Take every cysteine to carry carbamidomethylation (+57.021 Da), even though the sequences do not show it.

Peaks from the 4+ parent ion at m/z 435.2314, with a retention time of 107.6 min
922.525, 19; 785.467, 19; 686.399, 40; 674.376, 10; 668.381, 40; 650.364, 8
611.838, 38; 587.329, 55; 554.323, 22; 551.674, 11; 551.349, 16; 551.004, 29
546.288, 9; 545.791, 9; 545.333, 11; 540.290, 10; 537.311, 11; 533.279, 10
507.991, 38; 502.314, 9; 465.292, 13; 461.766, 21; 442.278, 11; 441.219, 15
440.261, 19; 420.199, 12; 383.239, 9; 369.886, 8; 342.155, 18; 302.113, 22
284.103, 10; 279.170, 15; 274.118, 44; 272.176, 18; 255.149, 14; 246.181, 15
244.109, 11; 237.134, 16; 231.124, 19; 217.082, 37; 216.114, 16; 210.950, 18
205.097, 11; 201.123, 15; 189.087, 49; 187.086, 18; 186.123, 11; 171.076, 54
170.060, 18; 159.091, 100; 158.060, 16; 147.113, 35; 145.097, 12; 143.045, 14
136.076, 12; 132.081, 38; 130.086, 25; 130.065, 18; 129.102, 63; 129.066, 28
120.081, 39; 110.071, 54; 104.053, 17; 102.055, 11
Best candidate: TDWLDGKHVVFGHVK 99%
Modifications: none | Formula: C81H120N22O21 | Calculated mass: 1736.8998 Da | Protein: Peptidyl-prolyl cis-trans isomerase F, mitochondrial (PPIF, P30405) | Location: 161-175 | Order not shown by the fragments: G6-K7
Peak labels: 110.071 = H immonium, 120.081 = F immonium, 129.102 = y1-H2O+, 130.086 = y1-NH3+, 147.113 = y1+, 159.091 = W immonium, 186.123 = GK internal, 189.087 = a2+, 205.097 = FG internal, 217.082 = b2+, 237.134 = HV internal, 246.181 = y2+, 274.118 = DW-CO internal, 302.113 = DW internal, 342.155 = FGH internal, 369.886 = y10+++, 383.239 = y3+, 440.261 = y4+, 461.766 = y8++, 546.288 = y14+++, 554.323 = y10++, 587.329 = y5+, 611.838 = y11++, 668.381 = y12++, 686.399 = y6+, 785.467 = y7+, 922.525 = y8+

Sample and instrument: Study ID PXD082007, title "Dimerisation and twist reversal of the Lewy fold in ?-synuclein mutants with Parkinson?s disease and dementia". Species sampled: Homo sapiens. Conditions of this sample: material: brain; extract: sarkosyl-insoluble fraction; method: label-free LC-MS/MS, Q Exactive Plus. The proteins underwent trypsin digestion. Fragmentation | HCD.